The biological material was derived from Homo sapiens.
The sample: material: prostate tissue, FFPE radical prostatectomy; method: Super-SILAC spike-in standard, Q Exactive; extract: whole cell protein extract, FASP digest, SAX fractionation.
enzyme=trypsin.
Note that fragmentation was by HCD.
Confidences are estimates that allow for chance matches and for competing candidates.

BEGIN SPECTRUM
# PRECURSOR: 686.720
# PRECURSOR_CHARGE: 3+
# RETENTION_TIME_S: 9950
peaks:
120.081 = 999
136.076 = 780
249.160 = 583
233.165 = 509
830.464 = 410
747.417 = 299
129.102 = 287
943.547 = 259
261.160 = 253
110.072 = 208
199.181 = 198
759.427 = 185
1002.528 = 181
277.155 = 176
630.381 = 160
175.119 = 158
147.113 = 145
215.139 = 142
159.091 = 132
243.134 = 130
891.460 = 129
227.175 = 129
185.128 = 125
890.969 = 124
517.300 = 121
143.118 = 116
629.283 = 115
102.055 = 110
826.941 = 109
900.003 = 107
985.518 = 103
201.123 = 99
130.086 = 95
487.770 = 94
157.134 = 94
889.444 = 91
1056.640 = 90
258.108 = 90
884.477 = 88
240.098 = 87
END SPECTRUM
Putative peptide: FLEQQN(+0.98)KILLAELEQLK
Assignment confidence: 0.45
Other contenders: FLEQQ(+0.98)NKILLAELEQLK (0.30); FLEQ(+0.98)QNKILLAELEQLK (0.25)
Protein: Vimentin (VIM, P08670)
Protein positions: 123-139
Protein's organism: Homo sapiens
Neutral mass: 2057.138 Da
What each peak is (first sequence): imm E at 102.055, imm F at 120.081, y1-H2O at 129.102, y1-NH3 at 130.086, y1 at 147.113, LA-CO internal at 157.134, LA internal at 185.128, IL-CO internal at 199.181, LE-CO internal at 215.139, IL internal at 227.175, a2 at 233.165, EQ-H2O internal at 240.098, LE internal at 243.134, EQ internal at 258.108, b2 at 261.160, y4 at 517.300, y5 at 630.381, y6 at 759.427, y7 at 830.464, b7 at 889.444, y8 at 943.547, b8 at 1002.528, y9 at 1056.640